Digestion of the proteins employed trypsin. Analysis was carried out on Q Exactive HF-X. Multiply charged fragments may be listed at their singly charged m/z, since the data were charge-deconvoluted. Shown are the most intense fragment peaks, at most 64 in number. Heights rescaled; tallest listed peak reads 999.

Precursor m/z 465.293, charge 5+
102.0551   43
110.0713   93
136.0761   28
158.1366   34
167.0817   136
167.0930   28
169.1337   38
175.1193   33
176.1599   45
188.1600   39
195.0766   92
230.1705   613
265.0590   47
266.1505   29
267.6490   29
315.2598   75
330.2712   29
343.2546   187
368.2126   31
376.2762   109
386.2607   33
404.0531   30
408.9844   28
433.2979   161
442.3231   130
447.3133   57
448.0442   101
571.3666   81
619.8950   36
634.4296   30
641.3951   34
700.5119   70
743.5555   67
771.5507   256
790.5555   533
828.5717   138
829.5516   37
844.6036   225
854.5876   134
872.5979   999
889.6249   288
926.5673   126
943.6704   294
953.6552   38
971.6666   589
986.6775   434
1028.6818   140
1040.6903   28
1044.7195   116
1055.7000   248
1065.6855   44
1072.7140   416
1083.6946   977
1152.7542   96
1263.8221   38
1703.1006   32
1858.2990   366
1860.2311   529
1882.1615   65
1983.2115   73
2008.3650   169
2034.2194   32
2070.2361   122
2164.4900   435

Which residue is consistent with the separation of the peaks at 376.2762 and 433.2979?
It works out to 57.0217, which fits glycine (G) (residue mass 57.0215).

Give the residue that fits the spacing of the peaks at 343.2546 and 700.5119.
Difference 357.2573, in line with lysine (K) with a TMT 6/10/11-plex tag (residue mass 357.2579).

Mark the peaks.
230.1705 = tag ion | 265.0590 = int. PS(ph) | 315.2598 = a1 | 343.2546 = b1 | 376.2762 = y1 | 433.2979 = y2 | 619.8950 = b8-H3PO4²⁺ | 700.5119 = b2 | 743.5555 = a3 | 771.5507 = b3 | 790.5555 = y3 | 844.6036 = a4 | 854.5876 = b4-H2O | 872.5979 = b4 | 889.6249 = y4 | 943.6704 = a5 | 953.6552 = b5-H2O | 971.6666 = b5 | 986.6775 = y5 | 1044.7195 = a6 | 1072.7140 = b6

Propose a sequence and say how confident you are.
(tmt)-LK(tmt)ATVTPS(ph)PVK(tmt)GK(tmt) (near certain)

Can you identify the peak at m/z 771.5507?
The annotation at m/z 771.5507 is b3, which stands for the first 3 residues (LKA), charge 1+.